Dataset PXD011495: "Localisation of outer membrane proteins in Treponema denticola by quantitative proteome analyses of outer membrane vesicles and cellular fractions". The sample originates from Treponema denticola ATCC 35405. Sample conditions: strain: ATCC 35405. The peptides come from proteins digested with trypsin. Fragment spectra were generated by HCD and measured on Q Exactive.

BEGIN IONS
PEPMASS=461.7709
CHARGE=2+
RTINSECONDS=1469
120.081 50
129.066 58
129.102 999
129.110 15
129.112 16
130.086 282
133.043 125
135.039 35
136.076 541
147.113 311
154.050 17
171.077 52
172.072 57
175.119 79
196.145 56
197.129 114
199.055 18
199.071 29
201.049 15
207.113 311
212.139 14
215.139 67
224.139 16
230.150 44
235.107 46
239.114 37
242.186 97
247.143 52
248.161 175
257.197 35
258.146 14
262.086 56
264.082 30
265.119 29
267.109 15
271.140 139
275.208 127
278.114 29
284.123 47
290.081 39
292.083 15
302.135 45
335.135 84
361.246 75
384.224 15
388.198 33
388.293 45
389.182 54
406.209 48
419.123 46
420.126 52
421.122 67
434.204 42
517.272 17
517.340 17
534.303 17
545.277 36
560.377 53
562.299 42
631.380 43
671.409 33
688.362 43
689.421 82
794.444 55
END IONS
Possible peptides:
- KYNGVITK 99%
Modified residues: none
Theoretical neutral mass: 921.5284 Da
Mass error: -1.2 ppm
Intensity explained: 57%
Bonds covered: 6 of 7
Taxon: Treponema denticola
Order taken from the database: G4-V5
Matched peaks:
mz,ion
129.102,y1-H2O
130.086,y1-NH3
136.076,imm Y
147.113,y1
230.150,y2-H2O
248.161,y2
271.140,internal NGV
335.135,internal YNG
361.246,y3
384.224,internal NGVI
388.198,b3-H2O
389.182,b3-NH3
406.209,b3
434.204,internal YNGV
517.340,y5
534.303,a5
545.277,b5-NH3
562.299,b5
631.380,y6
794.444,y7